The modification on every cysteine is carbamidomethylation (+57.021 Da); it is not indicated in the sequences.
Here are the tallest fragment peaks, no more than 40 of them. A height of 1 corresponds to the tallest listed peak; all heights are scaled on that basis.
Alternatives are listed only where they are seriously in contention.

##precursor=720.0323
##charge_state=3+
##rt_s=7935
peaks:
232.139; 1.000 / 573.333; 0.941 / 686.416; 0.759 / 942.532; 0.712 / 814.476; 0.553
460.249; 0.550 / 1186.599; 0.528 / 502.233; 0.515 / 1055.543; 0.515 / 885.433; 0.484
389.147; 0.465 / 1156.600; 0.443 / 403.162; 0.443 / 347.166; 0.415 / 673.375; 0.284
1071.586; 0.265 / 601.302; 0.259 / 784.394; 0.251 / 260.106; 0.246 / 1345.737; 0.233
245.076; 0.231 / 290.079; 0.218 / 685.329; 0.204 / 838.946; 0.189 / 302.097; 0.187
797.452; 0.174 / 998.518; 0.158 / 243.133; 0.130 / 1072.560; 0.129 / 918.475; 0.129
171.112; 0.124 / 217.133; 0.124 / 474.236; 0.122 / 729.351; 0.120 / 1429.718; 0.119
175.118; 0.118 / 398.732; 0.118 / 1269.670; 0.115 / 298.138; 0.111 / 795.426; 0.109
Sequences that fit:
1. VCELVQSGVDEGAQLLLDGR, probability 99%
Calculated monoisotopic mass: 2157.0736 Da
Mass error: +0.7 ppm
Observed mass: 2157.075 Da
Residues whose order the peaks leave open: V1-C2, S7-V9, D10-E11, G12-A13
Labelled peaks: 175.118 -> y1, 232.139 -> y2, 243.133 -> int. EL, 245.076 -> int. DE, 260.106 -> b2, 290.079 -> int. CE, 302.097 -> int. DEG, 347.166 -> y3, 389.147 -> b3, 398.732 -> y7-H2O 2+, 403.162 -> int. CEL, 460.249 -> y4, 474.236 -> a4, 502.233 -> b4, 573.333 -> y5, 601.302 -> b5, 686.416 -> y6, 729.351 -> b6, 797.452 -> y7-NH3, 814.476 -> y7, 942.532 -> y9, 1186.599 -> y11, 1429.718 -> y14

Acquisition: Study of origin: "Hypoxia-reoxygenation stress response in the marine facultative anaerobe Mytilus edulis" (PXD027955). In terms of species, the sample is from Mytilus edulis. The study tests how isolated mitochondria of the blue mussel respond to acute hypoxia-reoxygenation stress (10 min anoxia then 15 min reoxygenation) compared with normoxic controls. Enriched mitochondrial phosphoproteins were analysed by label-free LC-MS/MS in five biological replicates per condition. The proteins were cleaved with trypsin. Instrument: Q Exactive.